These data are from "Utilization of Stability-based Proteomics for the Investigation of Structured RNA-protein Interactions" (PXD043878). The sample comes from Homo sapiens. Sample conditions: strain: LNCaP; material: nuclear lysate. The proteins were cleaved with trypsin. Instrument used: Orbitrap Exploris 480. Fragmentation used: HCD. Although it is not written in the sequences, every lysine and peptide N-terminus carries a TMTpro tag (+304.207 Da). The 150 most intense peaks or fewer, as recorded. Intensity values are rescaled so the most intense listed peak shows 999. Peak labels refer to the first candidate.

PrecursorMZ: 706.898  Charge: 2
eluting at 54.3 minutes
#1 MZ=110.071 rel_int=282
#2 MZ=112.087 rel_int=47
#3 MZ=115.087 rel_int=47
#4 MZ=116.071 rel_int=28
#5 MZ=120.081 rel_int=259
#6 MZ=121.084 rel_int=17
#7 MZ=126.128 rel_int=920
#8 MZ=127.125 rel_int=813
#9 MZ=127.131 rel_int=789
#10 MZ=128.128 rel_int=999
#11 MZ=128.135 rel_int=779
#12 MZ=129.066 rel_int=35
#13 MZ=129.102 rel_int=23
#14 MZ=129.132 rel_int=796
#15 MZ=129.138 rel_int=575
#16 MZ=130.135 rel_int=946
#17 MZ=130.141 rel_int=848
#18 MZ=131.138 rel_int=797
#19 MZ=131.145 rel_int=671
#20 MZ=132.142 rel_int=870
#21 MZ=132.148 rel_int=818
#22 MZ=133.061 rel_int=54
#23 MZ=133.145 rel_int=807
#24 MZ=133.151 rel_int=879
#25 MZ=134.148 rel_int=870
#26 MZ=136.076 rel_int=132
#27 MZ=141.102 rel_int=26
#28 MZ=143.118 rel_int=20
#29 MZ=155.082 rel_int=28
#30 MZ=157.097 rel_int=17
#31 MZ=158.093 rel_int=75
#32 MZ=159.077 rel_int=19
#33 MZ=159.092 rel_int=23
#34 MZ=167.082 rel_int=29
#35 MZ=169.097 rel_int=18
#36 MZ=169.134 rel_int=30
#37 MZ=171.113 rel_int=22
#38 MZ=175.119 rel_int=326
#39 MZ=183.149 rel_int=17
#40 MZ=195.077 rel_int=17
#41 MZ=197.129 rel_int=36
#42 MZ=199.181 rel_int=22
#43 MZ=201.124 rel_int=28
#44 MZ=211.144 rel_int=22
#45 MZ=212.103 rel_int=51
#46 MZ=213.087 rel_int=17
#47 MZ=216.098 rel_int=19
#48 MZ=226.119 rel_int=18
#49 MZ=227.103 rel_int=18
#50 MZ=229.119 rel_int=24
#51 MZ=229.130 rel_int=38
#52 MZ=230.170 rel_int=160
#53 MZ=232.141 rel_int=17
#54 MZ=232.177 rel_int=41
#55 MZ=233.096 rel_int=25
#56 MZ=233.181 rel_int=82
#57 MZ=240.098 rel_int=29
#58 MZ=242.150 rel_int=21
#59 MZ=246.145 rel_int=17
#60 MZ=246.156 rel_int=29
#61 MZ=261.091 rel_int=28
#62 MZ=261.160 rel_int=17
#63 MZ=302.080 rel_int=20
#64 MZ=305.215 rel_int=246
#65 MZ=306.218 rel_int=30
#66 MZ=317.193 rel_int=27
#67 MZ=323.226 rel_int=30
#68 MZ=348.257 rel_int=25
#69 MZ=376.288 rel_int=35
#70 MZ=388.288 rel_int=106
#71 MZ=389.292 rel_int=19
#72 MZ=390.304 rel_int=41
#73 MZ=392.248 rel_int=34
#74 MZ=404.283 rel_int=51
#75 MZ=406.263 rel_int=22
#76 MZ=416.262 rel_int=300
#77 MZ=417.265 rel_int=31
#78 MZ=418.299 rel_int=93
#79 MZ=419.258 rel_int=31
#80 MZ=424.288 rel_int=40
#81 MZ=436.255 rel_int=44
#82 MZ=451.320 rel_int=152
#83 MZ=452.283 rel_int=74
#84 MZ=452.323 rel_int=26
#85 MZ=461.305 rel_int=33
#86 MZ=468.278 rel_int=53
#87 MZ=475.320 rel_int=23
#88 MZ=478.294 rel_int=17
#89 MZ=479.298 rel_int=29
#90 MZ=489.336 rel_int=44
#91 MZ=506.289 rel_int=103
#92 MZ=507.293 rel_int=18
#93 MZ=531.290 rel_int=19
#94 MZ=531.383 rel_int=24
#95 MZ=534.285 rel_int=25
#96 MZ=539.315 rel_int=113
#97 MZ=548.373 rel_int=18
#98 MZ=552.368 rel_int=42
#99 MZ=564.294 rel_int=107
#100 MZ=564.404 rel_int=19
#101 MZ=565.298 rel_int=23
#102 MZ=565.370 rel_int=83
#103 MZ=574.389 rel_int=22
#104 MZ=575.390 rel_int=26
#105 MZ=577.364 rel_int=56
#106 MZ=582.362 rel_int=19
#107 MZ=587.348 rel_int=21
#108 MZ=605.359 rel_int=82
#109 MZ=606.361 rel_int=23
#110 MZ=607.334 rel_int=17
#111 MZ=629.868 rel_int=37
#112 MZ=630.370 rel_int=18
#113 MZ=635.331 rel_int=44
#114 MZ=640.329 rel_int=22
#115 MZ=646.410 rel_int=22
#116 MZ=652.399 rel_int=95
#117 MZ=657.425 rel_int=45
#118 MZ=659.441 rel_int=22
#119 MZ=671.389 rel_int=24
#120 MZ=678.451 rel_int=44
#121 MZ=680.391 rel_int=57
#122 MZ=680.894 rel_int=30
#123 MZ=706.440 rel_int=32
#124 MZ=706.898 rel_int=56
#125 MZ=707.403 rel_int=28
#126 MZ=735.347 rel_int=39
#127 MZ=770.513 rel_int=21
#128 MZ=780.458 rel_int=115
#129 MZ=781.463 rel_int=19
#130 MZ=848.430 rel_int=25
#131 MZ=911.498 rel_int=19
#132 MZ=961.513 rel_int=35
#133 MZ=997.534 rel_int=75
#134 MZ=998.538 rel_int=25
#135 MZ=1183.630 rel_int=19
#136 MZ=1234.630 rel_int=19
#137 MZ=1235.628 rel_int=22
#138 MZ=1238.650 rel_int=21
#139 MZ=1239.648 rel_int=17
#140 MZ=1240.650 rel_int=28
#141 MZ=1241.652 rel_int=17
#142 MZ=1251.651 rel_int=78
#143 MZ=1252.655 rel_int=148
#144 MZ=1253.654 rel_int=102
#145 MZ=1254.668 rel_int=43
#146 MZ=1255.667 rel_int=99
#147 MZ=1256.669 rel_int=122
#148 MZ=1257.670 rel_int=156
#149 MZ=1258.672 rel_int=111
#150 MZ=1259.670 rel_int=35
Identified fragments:
112.087 imm(R-NH3)
120.081 imm(F)
121.084 imm(F) M+1
126.128 tag reporter
127.125 tag reporter
127.131 tag reporter
128.128 tag reporter
128.135 tag reporter
129.132 tag reporter
129.138 tag reporter
130.135 tag reporter
130.141 tag reporter
131.138 tag reporter
131.145 tag reporter
132.142 tag reporter
132.148 tag reporter
133.145 tag reporter
133.151 tag reporter
134.148 tag reporter
158.093 y1-NH3
175.119 y1
229.130 y2-NH3
242.150 internal-VAA
246.156 y2
305.215 tag ion
306.218 tag ion M+1
317.193 y3
416.262 y4
417.265 y4 M+1
424.288 a1
452.283 b1
531.290 y5
565.370 b2
678.451 b3
706.898 precursor++
707.403 precursor++ M+1
735.347 y7
848.430 y8
961.513 y9
997.534 b6
998.538 b6 M+1
Suggested sequence: FLICTDVAAR
Estimated confidence: almost certain, 99%
Mods: only the fixed ones
Molecular formula: C57[13C]7H106N14[15N]2O17S
Explained intensity: 76%
Bonds covered: 8 of 9
From protein: ATP-dependent RNA helicase DDX1 (DDX1, Q92499)
Protein's organism: Homo sapiens
Stretches of unproven order: C4-T5